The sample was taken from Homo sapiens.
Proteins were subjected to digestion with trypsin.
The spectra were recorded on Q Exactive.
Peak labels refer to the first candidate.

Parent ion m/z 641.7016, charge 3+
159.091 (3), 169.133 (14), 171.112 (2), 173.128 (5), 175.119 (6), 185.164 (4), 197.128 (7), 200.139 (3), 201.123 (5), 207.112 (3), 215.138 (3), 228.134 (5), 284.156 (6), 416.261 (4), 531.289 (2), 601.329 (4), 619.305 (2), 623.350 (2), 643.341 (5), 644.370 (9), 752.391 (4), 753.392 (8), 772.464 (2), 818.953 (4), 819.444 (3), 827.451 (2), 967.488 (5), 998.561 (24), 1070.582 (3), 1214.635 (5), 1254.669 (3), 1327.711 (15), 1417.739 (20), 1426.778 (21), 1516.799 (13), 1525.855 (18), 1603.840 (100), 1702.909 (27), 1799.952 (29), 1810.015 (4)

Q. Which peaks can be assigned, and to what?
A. 175.119 [y1], 416.261 [y3], 531.289 [y4], 644.370 [y5], 772.464 [y6], 998.561 [y8], 1214.635 [y10], 1327.711 [y11], 1426.778 [y12], 1525.855 [y13], 1810.015 [y16], 171.112 [b2], 818.953 [y14-NH3²⁺]

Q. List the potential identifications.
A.
1. LGVQVVITDPEKLDQIR (confident)

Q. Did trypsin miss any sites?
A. 1, located after K12.

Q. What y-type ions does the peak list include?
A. y1, y3, y4, y5, y6, y8, y10, y11, y12, y13 and y16.

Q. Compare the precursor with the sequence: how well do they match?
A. The expected m/z is 641.7018, making the error -0.4 ppm.